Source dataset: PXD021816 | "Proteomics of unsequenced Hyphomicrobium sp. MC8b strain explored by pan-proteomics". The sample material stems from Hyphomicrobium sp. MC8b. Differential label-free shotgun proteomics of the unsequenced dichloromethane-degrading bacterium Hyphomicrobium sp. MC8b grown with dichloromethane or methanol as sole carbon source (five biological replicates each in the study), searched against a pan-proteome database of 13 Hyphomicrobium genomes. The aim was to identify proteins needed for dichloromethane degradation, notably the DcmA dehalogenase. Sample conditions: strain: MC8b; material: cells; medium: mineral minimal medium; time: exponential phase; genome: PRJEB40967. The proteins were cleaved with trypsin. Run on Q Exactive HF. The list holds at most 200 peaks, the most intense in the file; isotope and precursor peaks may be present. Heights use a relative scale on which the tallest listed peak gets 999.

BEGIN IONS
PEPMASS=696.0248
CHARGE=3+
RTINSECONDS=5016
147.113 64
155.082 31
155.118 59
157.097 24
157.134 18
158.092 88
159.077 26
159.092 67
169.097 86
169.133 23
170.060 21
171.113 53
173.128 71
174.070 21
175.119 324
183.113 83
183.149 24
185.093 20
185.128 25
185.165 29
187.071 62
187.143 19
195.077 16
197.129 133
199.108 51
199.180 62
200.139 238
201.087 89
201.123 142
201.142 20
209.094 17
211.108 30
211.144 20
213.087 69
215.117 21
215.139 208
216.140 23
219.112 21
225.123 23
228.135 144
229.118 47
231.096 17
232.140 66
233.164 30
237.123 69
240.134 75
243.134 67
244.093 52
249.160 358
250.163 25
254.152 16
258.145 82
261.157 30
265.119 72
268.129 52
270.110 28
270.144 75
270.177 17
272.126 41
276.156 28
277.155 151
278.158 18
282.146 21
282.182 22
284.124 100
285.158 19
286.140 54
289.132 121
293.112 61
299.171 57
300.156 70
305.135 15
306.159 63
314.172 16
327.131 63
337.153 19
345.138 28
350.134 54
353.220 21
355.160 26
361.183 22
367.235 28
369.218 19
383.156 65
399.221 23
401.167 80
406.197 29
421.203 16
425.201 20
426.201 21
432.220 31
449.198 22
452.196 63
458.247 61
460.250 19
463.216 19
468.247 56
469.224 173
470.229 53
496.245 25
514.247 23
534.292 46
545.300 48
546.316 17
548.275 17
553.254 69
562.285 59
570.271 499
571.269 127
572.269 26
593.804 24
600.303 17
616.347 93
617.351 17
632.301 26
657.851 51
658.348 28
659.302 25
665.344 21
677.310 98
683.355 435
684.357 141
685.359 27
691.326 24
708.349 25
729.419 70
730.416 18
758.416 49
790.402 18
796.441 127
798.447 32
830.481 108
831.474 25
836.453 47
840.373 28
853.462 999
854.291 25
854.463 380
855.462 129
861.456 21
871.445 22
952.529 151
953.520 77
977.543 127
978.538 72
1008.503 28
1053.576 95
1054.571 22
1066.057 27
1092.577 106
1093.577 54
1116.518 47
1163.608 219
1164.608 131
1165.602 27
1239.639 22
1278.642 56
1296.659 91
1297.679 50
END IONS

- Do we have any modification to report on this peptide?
  No.

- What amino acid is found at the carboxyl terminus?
  Arginine [R].

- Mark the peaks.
  175.119 (y1 +R), 306.159 (y2 +M), 469.224 (y3 +Y), 570.271 (y4 +T), 683.355 (y5 +I), 796.441 (y6 +L), 853.462 (y7 +G), 952.529 (y8 +V), 1053.576 (y9 +T), 1239.639 (y11 +GE), 1296.659 (y12 +G), 277.155 (b2 +LY), 406.197 (b3 +E), 463.216 (b4 +G), 562.285 (b5 +V), 677.310 (b6 +D), 790.402 (b7 +I), 158.092 (y1-NH3), 289.132 (y2-NH3), 452.196 (y3-NH3), 665.344 (y5-H2O), 1278.642 (y12-H2O), 659.302 (b6-H2O), 1116.518 (b11-H2O), 249.160 (a2), 534.292 (a5), 157.097 (internal-GV), 159.077 (internal-EG-CO), 171.113 (internal-IG), 173.128 (internal-TV-CO), 183.113 (internal-TV-H2O), 187.071 (internal-EG), 187.143 (internal-IT-CO), 197.129 (internal-IT-H2O), 201.123 (internal-TV), 213.087 (internal-ET-H2O), 215.139 (internal-IT), 228.135 (internal-IGG), 229.118 (internal-DI), 231.096 (internal-ET), 237.123 (internal-TY-CO), 240.134 (internal-TVG-H2O), 244.093 (internal-GGE), 258.145 (internal-TVG), 265.119 (internal-TY), 268.129 (internal-EGV-H2O), 272.126 (internal-GVD), 286.140 (internal-EGV), 293.112 (internal-YE), 345.138 (internal-GGET), 350.134 (internal-YEG), 401.167 (internal-EGVD), 216.140 (internal-IT 13C), 250.163 (a2 13C), 278.158 (b2 13C), 470.229 (y3 13C), 571.269 (y4 13C), 572.269 (y4 13C2), 684.357 (y5 13C), 685.359 (y5 13C2), 854.463 (y7 13C), 855.462 (y7 13C2), 1054.571 (y9 13C)

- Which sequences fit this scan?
  LYEGVDIGGETVGLITYMR (99%)

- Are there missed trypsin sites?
  None.

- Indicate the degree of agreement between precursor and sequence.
  Referenced to the computed m/z of 696.0224, the error is +3.5 ppm.

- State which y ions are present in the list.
  y1, y2, y3, y4, y5, y6, y7, y8, y9, y11 and y12.

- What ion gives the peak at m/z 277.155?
  m/z 277.155 is due to b2, that is, the first 2 residues (LY), charge 1+.